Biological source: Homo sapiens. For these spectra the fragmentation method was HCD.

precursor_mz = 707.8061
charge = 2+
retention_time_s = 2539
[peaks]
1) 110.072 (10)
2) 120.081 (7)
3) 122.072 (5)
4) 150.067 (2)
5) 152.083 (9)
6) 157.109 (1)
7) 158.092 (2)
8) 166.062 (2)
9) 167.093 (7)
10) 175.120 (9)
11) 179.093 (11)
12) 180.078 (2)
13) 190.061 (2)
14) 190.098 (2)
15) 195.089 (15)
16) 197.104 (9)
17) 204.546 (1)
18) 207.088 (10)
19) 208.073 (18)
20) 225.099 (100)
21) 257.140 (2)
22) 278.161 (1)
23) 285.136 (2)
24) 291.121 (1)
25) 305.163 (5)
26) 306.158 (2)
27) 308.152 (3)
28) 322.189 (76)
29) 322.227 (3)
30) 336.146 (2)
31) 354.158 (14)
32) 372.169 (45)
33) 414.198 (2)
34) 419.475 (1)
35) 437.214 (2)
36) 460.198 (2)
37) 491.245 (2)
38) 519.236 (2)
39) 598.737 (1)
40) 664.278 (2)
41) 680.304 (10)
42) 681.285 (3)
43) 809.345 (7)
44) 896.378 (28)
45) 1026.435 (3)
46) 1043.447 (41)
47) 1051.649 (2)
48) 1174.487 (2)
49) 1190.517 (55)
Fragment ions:
- 175.120: y1+ +R
- 322.189: y2+ +F
- 437.214: y3+ +D
- 680.304: y5+ +NE
- 809.345: y6+ +E
- 896.378: y7+ +S
- 1043.447: y8+ +F
- 1190.517: y9+ +F
- 225.099: b2+ +SH
- 372.169: b3+ +F
- 519.236: b4+ +F
- 157.109: y1-H2O+
- 158.092: y1-NH3+
- 305.163: y2-NH3+
- 207.088: b2-H2O+
- 354.158: b3-H2O+
- 197.104: a2+
- 491.245: a4+
- 257.140: internal HF-CO
- 285.136: internal HF
- 110.072: imm H
- 120.081: imm F
Match: SHFFSENEDFR
Certainty: confident, 99%
Lower-ranked matches: none
Mods: none
Error: +1.9 ppm
Explained intensity: 81%
Protein match: E3 ubiquitin-protein ligase TRIM32 (TRIM32, Q13049)
Residues: 566-576
Species: Homo sapiens
Precursor neutral mass: 1413.598 Da